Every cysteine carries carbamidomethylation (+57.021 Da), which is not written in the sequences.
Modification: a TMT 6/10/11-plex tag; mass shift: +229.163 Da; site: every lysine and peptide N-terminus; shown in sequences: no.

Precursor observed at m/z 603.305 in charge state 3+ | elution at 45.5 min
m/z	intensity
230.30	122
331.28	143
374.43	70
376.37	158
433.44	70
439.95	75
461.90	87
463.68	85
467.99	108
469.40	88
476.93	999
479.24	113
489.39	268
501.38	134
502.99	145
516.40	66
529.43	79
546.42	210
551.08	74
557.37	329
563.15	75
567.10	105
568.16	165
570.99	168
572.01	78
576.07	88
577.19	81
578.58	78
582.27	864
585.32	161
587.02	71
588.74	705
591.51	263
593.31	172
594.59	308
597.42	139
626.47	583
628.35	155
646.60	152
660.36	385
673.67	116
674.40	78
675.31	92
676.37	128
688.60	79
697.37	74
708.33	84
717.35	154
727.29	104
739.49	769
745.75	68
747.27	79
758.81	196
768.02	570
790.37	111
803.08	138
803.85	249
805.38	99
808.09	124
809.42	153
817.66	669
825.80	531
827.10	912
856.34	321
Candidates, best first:
1. TPEAVESPQEASGVR with a sodium ion in place of a proton (+21.982 Da); the site is not settled (fairly high, 90%)
Precursor neutral mass: 1806.893 Da
Fragment ions: y9++ = 476.93, y14++ or b12++ = 739.49, b14++ = 817.66, y12++ = 626.47, b13++ = 768.02, b10++ = 660.36, b3 = 557.37, b6 = 856.34, y5 = 489.39, b4 = 628.35, y3 or b1 = 331.28, prec-H2O+++ = 597.42, b5 = 727.29, a3 = 529.43, y8++ = 433.44

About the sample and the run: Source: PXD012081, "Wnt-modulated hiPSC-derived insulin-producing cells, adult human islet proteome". Sample organism: Homo sapiens. Sample conditions: run type: fraction series; material: hiPSC-derived pancreatic endocrine cells and adult pancreatic islets (mixed in TMT pool); extract: basic pH reversed-phase peptide fraction. The proteins had been digested by trypsin. Spectra from Orbitrap Fusion, fragmentation method CID. Fragment masses are of low resolution, good to about 0.5 m/z.